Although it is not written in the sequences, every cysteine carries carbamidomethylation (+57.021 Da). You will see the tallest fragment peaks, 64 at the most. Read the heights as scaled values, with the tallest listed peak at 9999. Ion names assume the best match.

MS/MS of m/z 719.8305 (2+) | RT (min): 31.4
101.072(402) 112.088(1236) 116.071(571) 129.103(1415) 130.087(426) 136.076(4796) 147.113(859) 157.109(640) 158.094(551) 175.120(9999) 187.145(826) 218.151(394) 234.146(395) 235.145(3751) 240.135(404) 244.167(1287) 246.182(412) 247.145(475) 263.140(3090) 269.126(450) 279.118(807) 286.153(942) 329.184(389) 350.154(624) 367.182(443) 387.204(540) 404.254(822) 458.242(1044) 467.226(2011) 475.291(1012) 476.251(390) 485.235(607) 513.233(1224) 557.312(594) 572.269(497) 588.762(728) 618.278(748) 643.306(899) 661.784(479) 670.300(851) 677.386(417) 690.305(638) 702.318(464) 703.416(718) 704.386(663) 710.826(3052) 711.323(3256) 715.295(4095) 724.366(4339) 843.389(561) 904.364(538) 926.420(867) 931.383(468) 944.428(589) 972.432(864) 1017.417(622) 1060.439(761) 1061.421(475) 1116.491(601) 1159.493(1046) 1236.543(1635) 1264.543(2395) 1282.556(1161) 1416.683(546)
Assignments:
* 175.120 = y1
* 467.226 = y3
* 724.366 = y5
* 926.420 = y7
* 588.762 = y9++
* 670.300 = y10++
* 263.140 = b2
* 513.233 = b4
* 715.295 = b6
* 843.389 = b7
* 972.432 = b8
* 1264.543 = b10
* 157.109 = y1-H2O
* 158.094 = y1-NH3
* 286.153 = y2-H2O
* 1159.493 = y9-NH3
* 661.784 = y10-NH3++
* 235.145 = a2
* 1236.543 = a10
* 710.826 = parent-H2O++
* 711.323 = parent-NH3++
* 112.088 = imm. R-NH3
* 136.076 = imm. Y
Proposed peptides: {"VYVESDKEYER with a sodium ion in place of a proton (+21.982 Da); the site is not settled": "fairly confident"}
Protein: Uncharacterized protein (CAALFM_C107160CA, A0A1D8PE03)
Protein positions: 42-52
Observed mass: 1437.646 Da

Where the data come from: Organism(s): Candida albicans. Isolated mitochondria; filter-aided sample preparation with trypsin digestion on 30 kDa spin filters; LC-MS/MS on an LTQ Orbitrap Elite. The sample: material: isolated mitochondria; extract: FASP trypsin digest. Proteolysis was carried out with trypsin. Note that the data were acquired on LTQ Orbitrap Elite with HCD fragmentation.